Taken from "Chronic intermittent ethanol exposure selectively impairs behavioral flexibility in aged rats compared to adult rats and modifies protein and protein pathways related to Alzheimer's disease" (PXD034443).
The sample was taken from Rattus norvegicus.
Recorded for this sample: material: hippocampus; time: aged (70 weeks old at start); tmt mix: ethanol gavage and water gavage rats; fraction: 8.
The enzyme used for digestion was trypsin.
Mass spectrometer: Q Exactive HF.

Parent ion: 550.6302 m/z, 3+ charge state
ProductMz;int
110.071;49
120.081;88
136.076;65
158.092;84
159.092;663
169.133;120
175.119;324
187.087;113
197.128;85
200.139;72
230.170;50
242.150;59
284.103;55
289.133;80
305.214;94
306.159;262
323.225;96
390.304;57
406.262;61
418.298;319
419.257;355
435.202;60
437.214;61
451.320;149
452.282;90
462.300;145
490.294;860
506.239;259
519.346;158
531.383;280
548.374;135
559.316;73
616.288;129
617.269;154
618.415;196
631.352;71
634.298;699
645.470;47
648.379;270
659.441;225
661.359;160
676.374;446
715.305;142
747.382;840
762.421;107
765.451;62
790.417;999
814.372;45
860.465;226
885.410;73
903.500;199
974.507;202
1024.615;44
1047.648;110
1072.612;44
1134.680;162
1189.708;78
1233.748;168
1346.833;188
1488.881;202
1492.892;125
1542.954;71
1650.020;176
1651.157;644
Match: [TMTpro]-NAWNIIQAEMR, probability 0.99
Modifications: a TMTpro tag on the N-terminus | Chemical formula: C66[13C]7H117N19[15N]2O20S | Error: +0.5 ppm | Explained intensity: 59% | Cleavages seen: 10 of 10 | Observed mass: 1648.869 Da | Residues the ladder does not order: none
Assignments: 175.119 -> y1; 306.159 -> y2; 435.202 -> y3; 506.239 -> y4; 634.298 -> y5; 747.382 -> y6; 860.465 -> y7; 974.507 -> y8; 419.257 -> b1; 490.294 -> b2; 676.374 -> b3; 790.417 -> b4; 903.500 -> b5; 158.092 -> y1-NH3; 289.133 -> y2-NH3; 616.288 -> y5-H2O; 617.269 -> y5-NH3; 462.300 -> a2; 648.379 -> a3; 762.421 -> a4; 242.150 -> internal IQ; 159.092 -> W immonium; 305.214 -> tag ion